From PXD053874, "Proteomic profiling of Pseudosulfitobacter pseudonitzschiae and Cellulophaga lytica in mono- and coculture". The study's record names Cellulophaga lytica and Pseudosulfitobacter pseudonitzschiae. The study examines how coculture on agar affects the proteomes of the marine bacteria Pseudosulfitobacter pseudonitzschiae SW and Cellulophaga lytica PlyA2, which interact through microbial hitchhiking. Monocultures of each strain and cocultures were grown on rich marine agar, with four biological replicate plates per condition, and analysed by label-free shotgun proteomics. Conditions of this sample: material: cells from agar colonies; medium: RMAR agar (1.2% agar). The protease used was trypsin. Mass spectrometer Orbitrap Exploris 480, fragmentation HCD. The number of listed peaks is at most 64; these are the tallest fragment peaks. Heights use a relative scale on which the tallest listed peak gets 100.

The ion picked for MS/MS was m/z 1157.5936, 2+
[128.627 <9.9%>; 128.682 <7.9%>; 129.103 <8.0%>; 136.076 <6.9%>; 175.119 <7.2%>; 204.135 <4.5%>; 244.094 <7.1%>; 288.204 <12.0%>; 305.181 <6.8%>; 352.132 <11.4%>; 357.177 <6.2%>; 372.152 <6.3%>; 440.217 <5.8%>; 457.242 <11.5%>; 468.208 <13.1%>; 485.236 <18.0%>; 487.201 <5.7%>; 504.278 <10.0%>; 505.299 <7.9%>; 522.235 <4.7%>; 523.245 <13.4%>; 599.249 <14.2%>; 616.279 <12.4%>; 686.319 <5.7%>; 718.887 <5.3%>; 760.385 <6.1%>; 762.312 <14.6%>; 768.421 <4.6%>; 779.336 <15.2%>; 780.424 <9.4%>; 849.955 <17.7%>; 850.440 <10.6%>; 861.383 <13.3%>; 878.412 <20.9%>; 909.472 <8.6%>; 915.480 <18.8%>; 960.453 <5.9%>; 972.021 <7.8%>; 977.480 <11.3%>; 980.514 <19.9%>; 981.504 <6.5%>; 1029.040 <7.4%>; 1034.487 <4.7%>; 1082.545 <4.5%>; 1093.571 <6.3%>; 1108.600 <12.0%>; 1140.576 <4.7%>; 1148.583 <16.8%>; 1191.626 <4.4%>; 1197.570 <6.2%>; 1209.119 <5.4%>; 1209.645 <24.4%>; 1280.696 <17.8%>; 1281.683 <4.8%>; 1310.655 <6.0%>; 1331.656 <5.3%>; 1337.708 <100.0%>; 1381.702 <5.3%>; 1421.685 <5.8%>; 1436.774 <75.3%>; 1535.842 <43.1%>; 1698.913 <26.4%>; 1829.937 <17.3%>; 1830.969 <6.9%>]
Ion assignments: y1+ +R (175.119), y2+ +I (288.204), y4+ +SE (504.278), y6+ +YL (780.424), y7+ +E (909.472), y8+ +A (980.514), y9+ +K (1108.600), y10+ +T (1209.645), y11+ +A (1280.696), y12+ +G (1337.708), y13+ +V (1436.774), y13++ (718.887), y14+ +V (1535.842), y14++ (768.421), y15+ +Y (1698.913), y15++ (849.955), y16+ +M (1829.937), y16++ (915.480), y17++ +L (972.021), y18++ +N (1029.040), y19++ +E (1093.571), b4+ (372.152), b5+ +L (485.236), b6+ +M (616.279), b7+ +Y (779.336), b8+ +V (878.412), b9+ +V (977.480), b10+ +G (1034.487), y10-H2O+ (1191.626), b5-NH3+ (468.208), b6-NH3+ (599.249), b7-NH3+ (762.312), b8-NH3+ (861.383), b9-NH3+ (960.453), a5+ (457.242), precursor-H2O++ (1148.583), internal-EN (244.094), internal-ENL (357.177), internal-NLMY (522.235), imm. Y (136.076)
Proposed peptide: GAENLMYVVGATKAEYLSEIR
Confidence: 0.99
Elemental formula: C102H164N26O33S; Theoretical neutral mass: 2313.1675 Da; Precursor error: +2.2 ppm; Share of listed intensity explained: 80%; Backbone bonds with an ion: 17 of 20; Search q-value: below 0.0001; Source protein: Orotidine 5'-phosphate decarboxylase (pyrF, F0RI96); Location: 179-199; Species: Cellulophaga lytica; Neutral mass: 2313.173 Da
Likely also present: MYGYLYQNTDKNFTVLHALDGYDEISLTGK [z=3] - y2+ (204.135), y3+ (305.181), b3+ (352.132), y5+ (505.299), y10+ (1082.545), y11+ (1197.570), y12+ (1310.655)